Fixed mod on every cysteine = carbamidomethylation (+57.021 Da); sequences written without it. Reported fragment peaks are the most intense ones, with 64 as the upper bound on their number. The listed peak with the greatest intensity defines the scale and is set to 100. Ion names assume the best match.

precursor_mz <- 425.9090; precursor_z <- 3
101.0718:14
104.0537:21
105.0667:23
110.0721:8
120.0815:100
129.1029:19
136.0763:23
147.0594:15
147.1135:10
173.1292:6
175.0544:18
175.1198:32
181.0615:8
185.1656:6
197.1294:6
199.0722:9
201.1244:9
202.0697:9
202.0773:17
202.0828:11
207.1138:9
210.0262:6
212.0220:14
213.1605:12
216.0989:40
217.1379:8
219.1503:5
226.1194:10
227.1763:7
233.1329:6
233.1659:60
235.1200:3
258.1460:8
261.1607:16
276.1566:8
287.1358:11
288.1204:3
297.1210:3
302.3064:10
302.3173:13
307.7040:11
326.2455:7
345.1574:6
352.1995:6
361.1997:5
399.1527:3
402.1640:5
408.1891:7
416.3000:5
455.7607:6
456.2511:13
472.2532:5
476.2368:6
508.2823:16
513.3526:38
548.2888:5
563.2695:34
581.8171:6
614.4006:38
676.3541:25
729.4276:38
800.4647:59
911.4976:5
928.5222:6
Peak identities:
m/z 175.1198: y1
m/z 416.3000: y3
m/z 513.3526: y4
m/z 614.4006: y5
m/z 307.7040: y5++
m/z 729.4276: y6
m/z 800.4647: y7
m/z 928.5222: y8
m/z 508.2823: y9++
m/z 581.8171: y10++
m/z 261.1607: b2
m/z 911.4976: y8-NH3
m/z 455.7607: y8-H2O++
m/z 456.2511: y8-NH3++
m/z 233.1659: a2
m/z 216.0989: internal-SQ
m/z 287.1358: internal-SQA
m/z 288.1204: internal-ADT
m/z 402.1640: internal-SQAD
m/z 101.0718: imm(Q)
m/z 120.0815: imm(F)
Proposed peptide: IFSQADTPLKR - 99%
Error: +5.4 ppm | Matched intensity: 54% | Bond coverage: 9 of 10 | Taxon: Bos taurus | Observed mass: 1274.705 Da

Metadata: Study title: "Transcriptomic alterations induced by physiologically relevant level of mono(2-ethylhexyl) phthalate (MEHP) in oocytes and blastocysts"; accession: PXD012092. Species of origin: Bos taurus. Experimental condition: material: in vitro matured oocytes (pool of 200). The proteins were cleaved with trypsin. Instrument of acquisition: Q Exactive.